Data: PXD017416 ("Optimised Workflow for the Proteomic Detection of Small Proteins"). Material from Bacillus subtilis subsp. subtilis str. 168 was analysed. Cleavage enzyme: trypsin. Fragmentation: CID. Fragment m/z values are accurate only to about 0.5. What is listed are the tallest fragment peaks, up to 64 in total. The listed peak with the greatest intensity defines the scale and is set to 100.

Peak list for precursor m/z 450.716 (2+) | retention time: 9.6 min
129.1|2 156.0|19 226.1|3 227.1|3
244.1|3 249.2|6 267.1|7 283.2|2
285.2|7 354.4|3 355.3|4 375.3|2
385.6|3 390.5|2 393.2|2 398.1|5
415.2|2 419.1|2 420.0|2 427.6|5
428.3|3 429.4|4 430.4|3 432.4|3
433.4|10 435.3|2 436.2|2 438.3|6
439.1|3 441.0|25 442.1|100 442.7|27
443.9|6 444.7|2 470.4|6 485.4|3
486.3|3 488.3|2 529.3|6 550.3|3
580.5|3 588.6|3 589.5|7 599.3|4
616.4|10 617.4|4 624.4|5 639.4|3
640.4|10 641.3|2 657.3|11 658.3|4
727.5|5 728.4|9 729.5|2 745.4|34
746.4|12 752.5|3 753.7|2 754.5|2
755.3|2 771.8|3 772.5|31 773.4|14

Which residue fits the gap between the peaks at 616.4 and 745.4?
Gap: 129.0 | Match: glutamate (E) | Residue mass: 129.0

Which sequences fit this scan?
KDQMIEH [almost certain, 99%]

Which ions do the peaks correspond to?
  156.0 y1
  285.2 y2
  398.1 y3
  529.3 y4
  657.3 y5
  772.5 y6
  244.1 b2
  616.4 b5
  745.4 b6
  267.1 y2-H2O
  639.4 y5-H2O
  640.4 y5-NH3
  226.1 b2-H2O
  355.3 b3-NH3
  599.3 b5-NH3
  727.5 b6-H2O
  728.4 b6-NH3
  442.1 precursor-H2O++
  617.4 b5 13C
  641.3 y5-NH3 13C
  658.3 y5 13C
  729.5 b6-NH3 13C
  746.4 b6 13C
  773.4 y6 13C

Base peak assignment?
The peak at m/z 442.1 is precursor-H2O++: the whole peptide after loss of water.